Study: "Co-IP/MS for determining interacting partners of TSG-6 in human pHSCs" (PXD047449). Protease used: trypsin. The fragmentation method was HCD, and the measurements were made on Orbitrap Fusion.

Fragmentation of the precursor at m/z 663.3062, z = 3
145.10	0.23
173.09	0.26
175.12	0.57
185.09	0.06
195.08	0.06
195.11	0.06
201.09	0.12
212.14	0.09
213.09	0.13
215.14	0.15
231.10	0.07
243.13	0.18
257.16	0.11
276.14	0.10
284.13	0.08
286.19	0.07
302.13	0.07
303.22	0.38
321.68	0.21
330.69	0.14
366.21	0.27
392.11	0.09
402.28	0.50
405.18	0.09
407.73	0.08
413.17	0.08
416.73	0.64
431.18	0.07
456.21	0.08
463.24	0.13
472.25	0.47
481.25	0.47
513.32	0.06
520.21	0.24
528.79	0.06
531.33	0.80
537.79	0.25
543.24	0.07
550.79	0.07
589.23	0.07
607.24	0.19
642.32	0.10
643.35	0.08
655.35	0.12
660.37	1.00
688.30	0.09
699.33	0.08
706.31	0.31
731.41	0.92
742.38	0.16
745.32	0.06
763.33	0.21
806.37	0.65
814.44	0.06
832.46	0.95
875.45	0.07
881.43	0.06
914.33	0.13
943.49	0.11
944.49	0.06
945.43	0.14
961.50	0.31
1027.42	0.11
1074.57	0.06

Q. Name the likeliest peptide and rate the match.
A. {"KM(+15.99)EDSVGC(+47.98)LETAEEVKR": 0.90}

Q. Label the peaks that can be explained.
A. 660.37 is y_5, 731.41 is y_6, 531.33 is y_4, 416.73 is y_7^2, 175.12 is y_1, 402.28 is y_3, 481.25 is y_8^2, 472.25 is y_8-H2O^2, 303.22 is y_2, 706.31 is b_6, 961.50 is y_8, 366.21 is y_6^2, 173.09 is internal TA, 537.79 is y_9^2, 520.21 is b_4, 145.10 is internal TA-CO, 321.68 is y_5-H2O^2, 763.33 is b_7, 607.24 is b_5, 243.13 is internal LE, 215.14 is internal LE-CO, 330.69 is y_5^2, 914.33 is b_8, 213.09 is internal ET-H2O, 201.09 is internal AE, 257.16 is y_4-H2O^2, 943.49 is y_8-H2O, 1027.42 is b_9, 276.14 is b_2, 212.14 is b_2-CH4SO, 688.30 is b_6-H2O, 392.11 is internal M(+15.99)ED, 405.18 is b_3, 456.21 is b_4-CH4SO, 407.73 is y_7-H2O^2, 284.13 is internal DSV-H2O, 286.19 is y_2-NH3, 431.18 is internal EDSV, 302.13 is internal DSV, 231.10 is internal ET, 543.24 is b_5-CH4SO, 589.23 is b_5-H2O, 814.44 is y_7-H2O, 1074.57 is y_9, 745.32 is b_7-H2O, 513.32 is y_4-H2O, 528.79 is y_9-H2O^2

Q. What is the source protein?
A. Myosin-9 (MYH9, P35579), residues 1372 to 1388.

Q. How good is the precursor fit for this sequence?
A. The theoretical m/z is 663.3031, which gives an error of +4.7 ppm.

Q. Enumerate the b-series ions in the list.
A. b2, b3, b4, b5, b6, b7, b8 and b9.

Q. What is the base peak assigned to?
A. mz=660.37; ion=y_5; description=the last 5 residues (EEVKR), charge 1+